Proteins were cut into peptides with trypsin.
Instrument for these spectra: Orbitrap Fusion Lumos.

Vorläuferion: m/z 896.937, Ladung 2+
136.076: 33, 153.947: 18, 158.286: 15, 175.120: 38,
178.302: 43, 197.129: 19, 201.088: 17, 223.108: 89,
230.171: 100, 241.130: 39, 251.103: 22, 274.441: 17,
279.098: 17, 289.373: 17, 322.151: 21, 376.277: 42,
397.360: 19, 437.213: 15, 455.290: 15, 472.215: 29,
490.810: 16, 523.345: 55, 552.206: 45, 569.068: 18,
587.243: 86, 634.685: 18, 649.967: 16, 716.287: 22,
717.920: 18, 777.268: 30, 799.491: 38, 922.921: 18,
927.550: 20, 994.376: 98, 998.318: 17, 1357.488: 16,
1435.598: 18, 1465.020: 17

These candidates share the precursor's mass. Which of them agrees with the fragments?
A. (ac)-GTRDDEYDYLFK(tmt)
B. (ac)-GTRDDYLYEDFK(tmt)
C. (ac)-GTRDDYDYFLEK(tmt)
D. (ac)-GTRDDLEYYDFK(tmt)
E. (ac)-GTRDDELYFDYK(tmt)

Answer A: (ac)-GTRDDEYDYLFK(tmt).

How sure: 99%
Assignments:
  376.277 y1
  523.345 y2
  799.491 y4
  201.088 b2
  472.215 b4
  587.243 b5
  716.287 b6
  994.376 b8
  136.076 Y immonium
  230.171 cleaved tag